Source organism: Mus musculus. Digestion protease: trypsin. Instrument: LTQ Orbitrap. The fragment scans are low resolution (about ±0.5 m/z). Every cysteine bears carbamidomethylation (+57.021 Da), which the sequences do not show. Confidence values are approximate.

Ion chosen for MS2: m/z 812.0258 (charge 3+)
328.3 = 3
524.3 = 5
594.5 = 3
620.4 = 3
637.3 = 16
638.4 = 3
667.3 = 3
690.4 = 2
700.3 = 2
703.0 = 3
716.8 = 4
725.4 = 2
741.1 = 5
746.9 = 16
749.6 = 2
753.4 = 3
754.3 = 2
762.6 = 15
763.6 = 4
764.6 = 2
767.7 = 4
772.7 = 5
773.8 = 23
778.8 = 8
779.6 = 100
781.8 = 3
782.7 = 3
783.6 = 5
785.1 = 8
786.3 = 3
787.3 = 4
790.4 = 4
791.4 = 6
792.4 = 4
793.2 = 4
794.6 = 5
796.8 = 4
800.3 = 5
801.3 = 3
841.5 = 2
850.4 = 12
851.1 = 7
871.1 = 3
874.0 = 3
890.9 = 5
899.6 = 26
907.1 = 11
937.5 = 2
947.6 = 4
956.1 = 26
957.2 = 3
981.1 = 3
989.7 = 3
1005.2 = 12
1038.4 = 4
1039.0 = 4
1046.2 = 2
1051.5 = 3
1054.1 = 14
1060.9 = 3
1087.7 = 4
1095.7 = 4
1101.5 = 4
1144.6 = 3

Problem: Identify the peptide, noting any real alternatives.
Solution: AKQPVIGDQNS(ph)DS(ph)DEM(ox)LAVLK [0.99]

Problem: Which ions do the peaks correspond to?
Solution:
- 328.3: b3
- 524.3: b5
- 637.3: b6
- 638.4: b6 13C
- 690.4: y6
- 700.3: y12-H3PO4++
- 779.6: parent-H3PO4+++
- 791.4: b8-H2O
- 850.4: y15-H3PO4++
- 899.6: y15++
- 907.1: y16-H3PO4++
- 937.5: b9
- 956.1: y16++
- 989.7: b18-H3PO4++
- 1005.2: y18-H3PO4++ or y17++
- 1051.5: b10
- 1054.1: y18++
- 1095.7: b20-H3PO4++
- 1101.5: y9

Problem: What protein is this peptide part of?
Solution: Transcriptional regulator ATRX (Atrx, Q61687), residues 707 to 727.